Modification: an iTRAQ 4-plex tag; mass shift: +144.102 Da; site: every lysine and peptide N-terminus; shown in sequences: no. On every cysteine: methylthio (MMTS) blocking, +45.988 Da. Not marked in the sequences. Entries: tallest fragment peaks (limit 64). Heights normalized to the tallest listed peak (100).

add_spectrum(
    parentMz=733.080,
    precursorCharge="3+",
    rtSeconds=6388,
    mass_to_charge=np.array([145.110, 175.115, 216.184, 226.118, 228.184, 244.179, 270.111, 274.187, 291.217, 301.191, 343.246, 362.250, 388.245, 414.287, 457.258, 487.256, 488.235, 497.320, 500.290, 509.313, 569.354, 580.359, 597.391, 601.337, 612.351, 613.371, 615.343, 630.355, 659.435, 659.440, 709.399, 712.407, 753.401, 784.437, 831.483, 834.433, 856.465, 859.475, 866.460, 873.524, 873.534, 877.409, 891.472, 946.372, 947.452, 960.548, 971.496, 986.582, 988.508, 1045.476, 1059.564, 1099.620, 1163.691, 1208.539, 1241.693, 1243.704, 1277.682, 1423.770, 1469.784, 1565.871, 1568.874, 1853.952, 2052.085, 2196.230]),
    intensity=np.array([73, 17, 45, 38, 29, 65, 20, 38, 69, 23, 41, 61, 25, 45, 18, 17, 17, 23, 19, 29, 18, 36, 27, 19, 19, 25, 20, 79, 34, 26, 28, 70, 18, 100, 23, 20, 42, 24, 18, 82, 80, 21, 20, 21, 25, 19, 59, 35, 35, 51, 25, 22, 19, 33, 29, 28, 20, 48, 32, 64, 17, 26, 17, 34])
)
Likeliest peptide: VVATDPGAVKDFEAFAK, very strong
Mods: only the fixed ones | Molecular formula: C93[13C]9H161N22[15N]3O28 | Intensity explained: 45% | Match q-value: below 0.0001 | From protein: Sulfurtransferase TusA family protein (DN052_09140, A0A2W1K2A6) | Position in protein: 37-53 | Residues whose order the peaks leave open: T4-D5, P6-G7, A8-V9
Fragment matches:
- 145.110: whole tag
- 216.184: a1
- 226.118: int(PGA)
- 244.179: b1
- 270.111: int(DPG)
- 274.187: y1-17
- 291.217: y1
- 343.246: b2
- 362.250: y2
- 414.287: b3
- 497.320: b4-18
- 509.313: y3
- 580.359: y4
- 612.351: b5-18
- 630.355: b5
- 709.399: y5
- 712.407: int(PGAVKD)
- 784.437: b7
- 856.465: y6
- 971.496: y7
- 1243.704: y8

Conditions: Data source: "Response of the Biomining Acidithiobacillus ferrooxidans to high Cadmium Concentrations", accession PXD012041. Biological source: Acidithiobacillus ferrooxidans ATCC 53993. The sample: strain: ATCC 53993; material: cells; itraq mix: control (114), adapted to 100 mM CdSO4 (115), 60 min shock in 75 mM CdSO4 (116). The proteins had been digested by trypsin. Spectrometer: TripleTOF 5600.